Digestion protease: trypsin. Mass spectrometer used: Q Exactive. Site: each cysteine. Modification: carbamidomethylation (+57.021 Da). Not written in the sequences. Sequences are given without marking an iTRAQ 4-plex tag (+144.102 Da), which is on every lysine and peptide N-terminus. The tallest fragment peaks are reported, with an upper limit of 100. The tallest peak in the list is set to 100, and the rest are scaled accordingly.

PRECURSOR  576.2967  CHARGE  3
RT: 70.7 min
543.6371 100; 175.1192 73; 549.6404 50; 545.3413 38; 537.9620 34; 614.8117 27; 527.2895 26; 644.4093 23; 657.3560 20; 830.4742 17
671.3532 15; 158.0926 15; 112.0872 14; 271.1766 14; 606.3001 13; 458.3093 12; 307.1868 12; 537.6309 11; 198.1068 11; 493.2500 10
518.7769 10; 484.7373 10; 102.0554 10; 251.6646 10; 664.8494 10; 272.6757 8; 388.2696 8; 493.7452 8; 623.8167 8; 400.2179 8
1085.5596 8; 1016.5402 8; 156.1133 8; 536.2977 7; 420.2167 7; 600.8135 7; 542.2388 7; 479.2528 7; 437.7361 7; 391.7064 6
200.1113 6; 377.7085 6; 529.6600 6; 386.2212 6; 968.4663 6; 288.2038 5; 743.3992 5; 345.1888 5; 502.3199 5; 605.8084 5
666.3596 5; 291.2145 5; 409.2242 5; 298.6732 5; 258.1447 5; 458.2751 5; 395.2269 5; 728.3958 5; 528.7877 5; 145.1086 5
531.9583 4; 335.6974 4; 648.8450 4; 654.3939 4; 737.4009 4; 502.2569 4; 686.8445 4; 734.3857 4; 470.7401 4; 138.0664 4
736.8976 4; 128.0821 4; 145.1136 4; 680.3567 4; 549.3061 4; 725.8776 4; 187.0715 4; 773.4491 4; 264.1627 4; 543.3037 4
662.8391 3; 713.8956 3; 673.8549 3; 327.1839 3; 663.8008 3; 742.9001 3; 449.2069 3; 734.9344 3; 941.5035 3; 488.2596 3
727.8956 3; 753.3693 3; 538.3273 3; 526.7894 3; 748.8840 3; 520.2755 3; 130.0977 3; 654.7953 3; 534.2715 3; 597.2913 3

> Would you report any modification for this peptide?
Yes, modified as follows: phosphorylation on S4.

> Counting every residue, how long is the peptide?
A total of 14 residues.

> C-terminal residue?
Arginine, i.e. R.

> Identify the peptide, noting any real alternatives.
RSRS(+79.97)GEGEVSGLLR (strong, 95%)

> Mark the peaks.
y1+ at 175.12, y2+ at 288.20, y4+ at 458.31, y5+ at 545.34, y6+ at 644.41, y7+ at 773.45, y8+ at 830.47, y10+ at 1016.54, b3++ at 272.68, b6++ at 449.21, b8++ at 542.24, b11++ at 663.80, y1-NH3+ at 158.09, y2-NH3+ at 271.18, y9-H2O+ at 941.50, y11-H3PO4+ at 1085.56, y13-H3PO4++ at 664.85, b3-NH3++ at 264.16, b4-H3PO4++ at 307.19, b5-H3PO4++ at 335.70, b6-H3PO4++ at 400.22, b8-H3PO4++ at 493.25, b11-H3PO4++ at 614.81, b11-H2O++ at 654.80, b12-H3PO4++ at 671.35, b13-H3PO4++ at 727.90, p-H3PO4+++ at 543.64, internal GE at 187.07, internal SGL at 258.14, imm. E at 102.06, imm. R-NH3 at 112.09, tag ion at 145.11, b13-H3PO4++ isotope at 728.40

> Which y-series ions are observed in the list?
y1, y2, y4, y5, y6, y7, y8 and y10.

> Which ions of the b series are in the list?
b3, b6, b8 and b11.

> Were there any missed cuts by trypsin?
The count is 2, after R1 and R3.

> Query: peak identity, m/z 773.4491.
Ion: y7+. m/z: 773.4491. Corresponds to the last 7 residues (EVSGLLR), charge 1+.